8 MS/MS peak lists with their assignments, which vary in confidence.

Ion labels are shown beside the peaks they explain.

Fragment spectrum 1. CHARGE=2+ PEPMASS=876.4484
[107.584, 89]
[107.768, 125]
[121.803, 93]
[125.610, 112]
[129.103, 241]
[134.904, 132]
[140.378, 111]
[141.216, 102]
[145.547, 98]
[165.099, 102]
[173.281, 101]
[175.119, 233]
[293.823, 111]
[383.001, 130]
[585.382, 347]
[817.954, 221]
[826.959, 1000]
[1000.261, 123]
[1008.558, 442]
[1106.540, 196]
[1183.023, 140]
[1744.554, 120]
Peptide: none found
Precursor neutral mass: 1750.882 Da

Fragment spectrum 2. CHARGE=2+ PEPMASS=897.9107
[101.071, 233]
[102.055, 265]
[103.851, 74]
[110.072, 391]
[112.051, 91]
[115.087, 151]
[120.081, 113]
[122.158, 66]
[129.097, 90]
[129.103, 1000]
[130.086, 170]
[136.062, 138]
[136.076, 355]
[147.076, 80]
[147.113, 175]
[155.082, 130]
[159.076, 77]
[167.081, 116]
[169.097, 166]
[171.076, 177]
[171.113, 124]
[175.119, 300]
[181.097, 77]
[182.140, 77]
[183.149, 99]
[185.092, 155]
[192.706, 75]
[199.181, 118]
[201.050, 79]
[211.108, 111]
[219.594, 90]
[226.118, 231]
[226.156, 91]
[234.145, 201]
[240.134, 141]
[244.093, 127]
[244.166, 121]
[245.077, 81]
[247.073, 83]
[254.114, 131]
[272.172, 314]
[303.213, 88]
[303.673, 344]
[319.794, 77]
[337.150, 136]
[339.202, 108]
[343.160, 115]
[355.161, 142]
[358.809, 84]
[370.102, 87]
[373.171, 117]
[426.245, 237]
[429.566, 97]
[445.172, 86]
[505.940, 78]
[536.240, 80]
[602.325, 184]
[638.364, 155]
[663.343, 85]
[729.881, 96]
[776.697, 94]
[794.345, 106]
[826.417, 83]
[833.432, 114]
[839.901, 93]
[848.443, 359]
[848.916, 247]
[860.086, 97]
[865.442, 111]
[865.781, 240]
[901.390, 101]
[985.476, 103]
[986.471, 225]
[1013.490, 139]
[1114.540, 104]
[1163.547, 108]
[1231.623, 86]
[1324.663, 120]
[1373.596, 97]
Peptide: unidentified
Precursor neutral mass: 1793.807 Da

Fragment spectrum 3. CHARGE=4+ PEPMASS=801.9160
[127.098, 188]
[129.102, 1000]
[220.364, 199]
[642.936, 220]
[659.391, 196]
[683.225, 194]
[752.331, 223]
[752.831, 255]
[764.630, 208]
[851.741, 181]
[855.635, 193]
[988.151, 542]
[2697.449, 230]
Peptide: none found
Precursor neutral mass: 3203.635 Da

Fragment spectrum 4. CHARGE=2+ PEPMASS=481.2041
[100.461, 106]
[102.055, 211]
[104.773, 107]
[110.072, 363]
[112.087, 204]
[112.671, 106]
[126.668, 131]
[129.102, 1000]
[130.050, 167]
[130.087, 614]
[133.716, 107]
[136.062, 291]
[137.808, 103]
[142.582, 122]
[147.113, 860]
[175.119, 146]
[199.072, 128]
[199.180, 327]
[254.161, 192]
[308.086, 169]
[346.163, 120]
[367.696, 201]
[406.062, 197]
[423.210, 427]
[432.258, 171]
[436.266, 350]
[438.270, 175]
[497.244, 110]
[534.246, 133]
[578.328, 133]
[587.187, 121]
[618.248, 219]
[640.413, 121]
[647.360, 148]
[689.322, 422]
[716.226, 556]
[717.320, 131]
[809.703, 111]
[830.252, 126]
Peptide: no reliable match
Precursor neutral mass: 960.394 Da

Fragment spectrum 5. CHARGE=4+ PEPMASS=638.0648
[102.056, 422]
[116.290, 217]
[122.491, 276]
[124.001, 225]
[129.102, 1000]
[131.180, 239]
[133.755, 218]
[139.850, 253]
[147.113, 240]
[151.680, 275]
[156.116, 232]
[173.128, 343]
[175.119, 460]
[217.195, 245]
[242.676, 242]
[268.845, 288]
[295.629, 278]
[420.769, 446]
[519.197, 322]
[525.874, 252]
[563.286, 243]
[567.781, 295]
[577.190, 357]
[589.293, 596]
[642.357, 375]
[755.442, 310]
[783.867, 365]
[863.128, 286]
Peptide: unassigned
Precursor neutral mass: 2548.230 Da

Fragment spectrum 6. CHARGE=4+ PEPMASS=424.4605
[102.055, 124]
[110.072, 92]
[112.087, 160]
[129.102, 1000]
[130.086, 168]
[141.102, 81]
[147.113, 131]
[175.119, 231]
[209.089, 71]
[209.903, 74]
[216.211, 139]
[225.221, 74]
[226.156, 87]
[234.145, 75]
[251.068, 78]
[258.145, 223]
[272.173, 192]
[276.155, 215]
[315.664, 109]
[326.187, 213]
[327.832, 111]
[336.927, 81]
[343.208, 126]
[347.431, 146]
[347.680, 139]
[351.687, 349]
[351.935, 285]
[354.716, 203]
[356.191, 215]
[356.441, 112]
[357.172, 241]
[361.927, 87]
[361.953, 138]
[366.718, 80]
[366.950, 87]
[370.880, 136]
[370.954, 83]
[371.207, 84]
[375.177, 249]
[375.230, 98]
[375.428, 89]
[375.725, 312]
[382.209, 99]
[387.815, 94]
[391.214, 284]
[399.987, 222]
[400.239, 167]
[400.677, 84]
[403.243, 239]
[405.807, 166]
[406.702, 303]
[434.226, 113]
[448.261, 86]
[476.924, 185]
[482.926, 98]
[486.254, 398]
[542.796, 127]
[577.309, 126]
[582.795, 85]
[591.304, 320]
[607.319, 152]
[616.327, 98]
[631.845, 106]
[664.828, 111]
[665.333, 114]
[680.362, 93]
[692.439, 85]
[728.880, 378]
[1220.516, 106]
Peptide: no confident match
Precursor neutral mass: 1693.813 Da

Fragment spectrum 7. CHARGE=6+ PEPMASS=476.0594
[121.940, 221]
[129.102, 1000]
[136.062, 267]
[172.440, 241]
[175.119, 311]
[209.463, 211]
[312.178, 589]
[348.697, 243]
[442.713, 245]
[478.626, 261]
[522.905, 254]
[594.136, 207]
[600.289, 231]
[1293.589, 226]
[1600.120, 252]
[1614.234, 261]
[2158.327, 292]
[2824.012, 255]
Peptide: not identified
Precursor neutral mass: 2850.313 Da

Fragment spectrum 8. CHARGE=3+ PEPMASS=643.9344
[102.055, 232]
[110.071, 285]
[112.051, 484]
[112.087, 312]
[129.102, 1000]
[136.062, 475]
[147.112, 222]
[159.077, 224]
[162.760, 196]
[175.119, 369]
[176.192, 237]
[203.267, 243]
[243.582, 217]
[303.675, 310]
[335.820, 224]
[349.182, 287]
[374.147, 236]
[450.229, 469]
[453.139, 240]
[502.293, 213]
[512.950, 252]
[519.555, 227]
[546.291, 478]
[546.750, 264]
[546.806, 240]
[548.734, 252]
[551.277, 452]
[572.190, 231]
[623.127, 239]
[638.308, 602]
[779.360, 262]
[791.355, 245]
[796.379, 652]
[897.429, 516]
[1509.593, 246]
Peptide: unknown
Precursor neutral mass: 1928.781 Da

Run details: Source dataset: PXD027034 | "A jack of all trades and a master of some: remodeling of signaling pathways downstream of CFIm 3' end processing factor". The sample material stems from Homo sapiens. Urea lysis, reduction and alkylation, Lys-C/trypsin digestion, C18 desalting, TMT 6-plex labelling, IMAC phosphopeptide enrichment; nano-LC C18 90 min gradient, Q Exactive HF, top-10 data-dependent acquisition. The measurements were made on Q Exactive HF.